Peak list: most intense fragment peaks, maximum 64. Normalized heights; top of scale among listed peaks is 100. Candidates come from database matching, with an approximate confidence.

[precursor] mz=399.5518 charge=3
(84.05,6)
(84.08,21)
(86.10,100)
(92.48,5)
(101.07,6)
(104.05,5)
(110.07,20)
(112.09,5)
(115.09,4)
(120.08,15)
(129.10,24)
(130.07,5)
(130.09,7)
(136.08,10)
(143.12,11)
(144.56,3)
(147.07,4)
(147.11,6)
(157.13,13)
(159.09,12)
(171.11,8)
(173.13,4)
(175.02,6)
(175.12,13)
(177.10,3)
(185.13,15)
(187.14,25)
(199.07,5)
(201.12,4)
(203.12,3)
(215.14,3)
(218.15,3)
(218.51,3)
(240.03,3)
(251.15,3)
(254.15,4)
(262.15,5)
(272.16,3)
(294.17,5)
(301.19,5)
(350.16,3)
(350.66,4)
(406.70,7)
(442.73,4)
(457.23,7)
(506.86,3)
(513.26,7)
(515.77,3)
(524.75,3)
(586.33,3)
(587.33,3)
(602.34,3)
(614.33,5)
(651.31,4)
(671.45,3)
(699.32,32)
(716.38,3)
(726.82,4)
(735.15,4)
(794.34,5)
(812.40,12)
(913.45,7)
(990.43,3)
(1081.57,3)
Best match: IAVTLGENHSR, 0.99
PTMs: none; Precursor error: +2.2 ppm; Bond coverage: 7 of 10; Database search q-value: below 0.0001; Protein match: Importin-13 (LOC127349798, A0A8C4HMB5); Location: 306-316; Species: Dicentrarchus labrax; Order taken from the database: I1-A2, G6-E7, N8-H9
Fragment matches: 84.05 = imm E-H2O | 86.10 = imm L/I | 110.07 = imm H | 112.09 = imm R-NH3 | 143.12 = internal AV-CO | 157.13 = a2 | 171.11 = internal AV | 173.13 = internal VT-CO | 175.12 = y1 | 185.13 = b2 | 187.14 = internal TL-CO | 201.12 = internal VT | 215.14 = internal TL | 254.15 = internal AVT-H2O | 262.15 = y2 | 272.16 = internal AVT | 350.16 = y6 2+ | 406.70 = y7 2+ | 457.23 = y8 2+ | 513.26 = y4 | 699.32 = y6 | 812.40 = y7 | 913.45 = y8
Apparently also in the isolation window: RHWGGGIMGPK, charge 3, m/z 399.21; its peaks: 147.11 = y1 | 294.17 = b2 | 301.19 = y3 | 602.34 = y6 | 651.31 = b6 | 716.38 = y8

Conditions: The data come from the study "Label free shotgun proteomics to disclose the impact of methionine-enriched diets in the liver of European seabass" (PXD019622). Sample organism: Dicentrarchus labrax. Enzyme: trypsin. Mass spectrometer used: Q Exactive.